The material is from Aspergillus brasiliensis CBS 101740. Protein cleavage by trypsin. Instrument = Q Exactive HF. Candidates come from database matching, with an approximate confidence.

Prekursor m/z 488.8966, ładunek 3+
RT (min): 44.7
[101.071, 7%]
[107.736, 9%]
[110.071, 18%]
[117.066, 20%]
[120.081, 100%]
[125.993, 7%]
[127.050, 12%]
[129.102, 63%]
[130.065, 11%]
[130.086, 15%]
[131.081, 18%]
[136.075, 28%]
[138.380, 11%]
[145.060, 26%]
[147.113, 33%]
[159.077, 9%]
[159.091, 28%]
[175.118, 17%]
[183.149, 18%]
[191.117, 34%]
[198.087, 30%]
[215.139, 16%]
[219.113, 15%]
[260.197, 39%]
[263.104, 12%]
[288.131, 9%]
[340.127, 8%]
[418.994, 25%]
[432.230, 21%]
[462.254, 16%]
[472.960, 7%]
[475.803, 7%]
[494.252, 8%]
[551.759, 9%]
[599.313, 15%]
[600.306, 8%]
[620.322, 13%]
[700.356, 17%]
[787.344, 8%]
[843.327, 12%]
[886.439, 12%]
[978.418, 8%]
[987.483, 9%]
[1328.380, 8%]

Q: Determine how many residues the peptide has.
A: Number of residues: 13.

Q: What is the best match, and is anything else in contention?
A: GSAFDTWTHSDLK [very strong, 99%]

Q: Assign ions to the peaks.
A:
- y1, 147.113
- y2, 260.197
- y4, 462.254
- y5, 599.313
- y6, 700.356
- y7, 886.439
- y8, 987.483
- y8++, 494.252
- y9++, 551.759
- b2, 145.060
- y1-H2O, 129.102
- y1-NH3, 130.086
- b2-H2O, 127.050
- b3-H2O, 198.087
- a2, 117.066
- int(SA-CO), 131.081
- int(SA), 159.077
- int(AF-CO), 191.117
- int(AF), 219.113
- int(FD), 263.104
- int(TW), 288.131
- imm H, 110.071
- imm F, 120.081
- imm W, 159.091